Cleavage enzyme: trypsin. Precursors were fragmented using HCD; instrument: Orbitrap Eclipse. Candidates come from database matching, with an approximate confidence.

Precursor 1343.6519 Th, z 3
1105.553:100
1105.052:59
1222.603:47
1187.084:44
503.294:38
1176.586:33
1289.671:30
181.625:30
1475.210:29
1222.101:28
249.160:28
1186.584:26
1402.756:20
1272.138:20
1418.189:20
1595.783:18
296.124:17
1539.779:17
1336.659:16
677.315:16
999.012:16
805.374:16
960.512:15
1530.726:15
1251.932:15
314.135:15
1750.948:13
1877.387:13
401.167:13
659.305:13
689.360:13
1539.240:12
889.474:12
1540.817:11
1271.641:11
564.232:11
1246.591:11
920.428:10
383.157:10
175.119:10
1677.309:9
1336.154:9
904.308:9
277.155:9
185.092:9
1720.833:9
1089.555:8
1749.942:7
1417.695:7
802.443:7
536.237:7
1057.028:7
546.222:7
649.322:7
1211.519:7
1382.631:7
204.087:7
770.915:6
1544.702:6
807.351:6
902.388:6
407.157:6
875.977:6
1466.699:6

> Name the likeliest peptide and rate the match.
  LYPSESYLQNYEVAYPDC[Carbamidomethyl]SPIHLISEASLADLNTR | 99%

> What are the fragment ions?
* 1105.55 = y20++ iso1
* 1105.05 = y20++
* 1222.60 = y22++ iso1
* 1187.08 = y21++ iso1
* 503.29 = y4
* 1176.59 = y11
* 1289.67 = y12
* 1222.10 = y22++
* 249.16 = a2
* 1186.58 = y21++
* 1402.76 = y13
* 1272.14 = y23++ iso1
* 1418.19 = y25++ iso1
* 296.12 = int(PSE-H2O)
* 1336.66 = y24++ iso1
* 677.32 = b6
* 999.01 = y18++
* 960.51 = y9
* 314.14 = int(PSE)
* 1750.95 = y16 iso1
* 1877.39 = b33++
* 401.17 = int(PSES)
* 659.31 = b6-H2O
* 689.36 = y6
* 889.47 = y8
* 1271.64 = y23++
* 564.23 = int(PSESY)
* 175.12 = y1
* 1336.15 = y24++
* 277.16 = b2
* 185.09 = int(PS)
* 1089.56 = y10
* 1749.94 = y16
* 1417.70 = y25++
* 802.44 = y7
* 649.32 = a6
* 407.16 = int(NYE)

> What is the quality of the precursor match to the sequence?
Using the theoretical m/z of 1343.6456, one obtains an error of +4.7 ppm.

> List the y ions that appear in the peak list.
y1, y4, y6, y7, y8, y9, y10, y11, y12, y13, y16, y18, y20, y21, y22, y23, y24 and y25.

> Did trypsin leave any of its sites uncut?
Missed sites: 0.

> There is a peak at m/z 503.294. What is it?
The signal at m/z 503.294 is annotated y4: the last 4 residues (LNTR), charge 1+.